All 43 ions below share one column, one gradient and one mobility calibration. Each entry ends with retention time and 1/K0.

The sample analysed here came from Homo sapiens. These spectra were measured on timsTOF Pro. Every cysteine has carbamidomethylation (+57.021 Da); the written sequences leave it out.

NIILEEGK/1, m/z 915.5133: 34.8 min, 1/K0 1.166
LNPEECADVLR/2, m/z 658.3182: 47.1 min, 1/K0 0.928
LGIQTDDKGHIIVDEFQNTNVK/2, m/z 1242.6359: 59.1 min, 1/K0 1.298
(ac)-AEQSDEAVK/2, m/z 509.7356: 23.4 min, 1/K0 0.839
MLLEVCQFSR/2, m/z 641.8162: 62.4 min, 1/K0 0.945
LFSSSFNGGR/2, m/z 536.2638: 19.1 min, 1/K0 0.853
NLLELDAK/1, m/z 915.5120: 34.7 min, 1/K0 1.186
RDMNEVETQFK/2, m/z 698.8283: 32.1 min, 1/K0 0.965
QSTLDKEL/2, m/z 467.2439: 30.7 min, 1/K0 0.807
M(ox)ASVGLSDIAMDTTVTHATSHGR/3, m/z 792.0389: 51.9 min, 1/K0 1.023
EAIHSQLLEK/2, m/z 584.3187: 29.6 min, 1/K0 0.927
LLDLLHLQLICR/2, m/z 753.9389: 88.2 min, 1/K0 1.059
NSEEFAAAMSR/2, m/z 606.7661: 37.2 min, 1/K0 0.900
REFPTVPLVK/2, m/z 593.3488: 49.1 min, 1/K0 0.923
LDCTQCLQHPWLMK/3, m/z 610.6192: 56.0 min, 1/K0 0.901
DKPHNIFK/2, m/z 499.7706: 14.5 min, 1/K0 0.828
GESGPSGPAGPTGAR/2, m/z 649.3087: 20.6 min, 1/K0 0.903
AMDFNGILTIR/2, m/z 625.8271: 77.0 min, 1/K0 0.939
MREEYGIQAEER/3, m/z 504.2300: 29.1 min, 1/K0 0.781
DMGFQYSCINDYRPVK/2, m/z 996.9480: 60.0 min, 1/K0 1.159
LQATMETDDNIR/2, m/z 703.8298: 37.5 min, 1/K0 0.990
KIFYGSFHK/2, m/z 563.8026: 25.8 min, 1/K0 0.883
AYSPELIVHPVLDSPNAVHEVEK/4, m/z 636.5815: 62.9 min, 1/K0 0.957
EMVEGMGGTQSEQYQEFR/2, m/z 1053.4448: 51.7 min, 1/K0 1.142
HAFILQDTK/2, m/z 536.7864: 31.1 min, 1/K0 0.879
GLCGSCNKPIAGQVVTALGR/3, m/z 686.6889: 52.5 min, 1/K0 1.000
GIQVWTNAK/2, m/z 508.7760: 39.7 min, 1/K0 0.862
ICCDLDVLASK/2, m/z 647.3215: 53.8 min, 1/K0 0.960
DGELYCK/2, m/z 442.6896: 20.5 min, 1/K0 0.792
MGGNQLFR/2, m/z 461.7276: 34.9 min, 1/K0 0.797
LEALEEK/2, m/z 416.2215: 24.8 min, 1/K0 0.782
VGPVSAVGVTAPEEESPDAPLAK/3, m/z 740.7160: 61.1 min, 1/K0 1.002
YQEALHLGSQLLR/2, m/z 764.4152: 55.3 min, 1/K0 1.047
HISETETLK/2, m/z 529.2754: 17.7 min, 1/K0 0.860
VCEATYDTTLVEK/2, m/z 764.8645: 42.8 min, 1/K0 1.003
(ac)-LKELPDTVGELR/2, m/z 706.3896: 60.1 min, 1/K0 0.994
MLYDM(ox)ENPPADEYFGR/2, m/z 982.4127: 61.8 min, 1/K0 1.157
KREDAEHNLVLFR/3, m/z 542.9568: 34.8 min, 1/K0 0.807
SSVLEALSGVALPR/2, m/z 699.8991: 83.2 min, 1/K0 1.052
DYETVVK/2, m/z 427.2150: 29.6 min, 1/K0 0.778
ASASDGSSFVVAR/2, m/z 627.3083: 35.4 min, 1/K0 0.927
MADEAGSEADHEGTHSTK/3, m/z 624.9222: 14.4 min, 1/K0 0.888
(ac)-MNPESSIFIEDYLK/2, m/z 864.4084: 101.3 min, 1/K0 1.105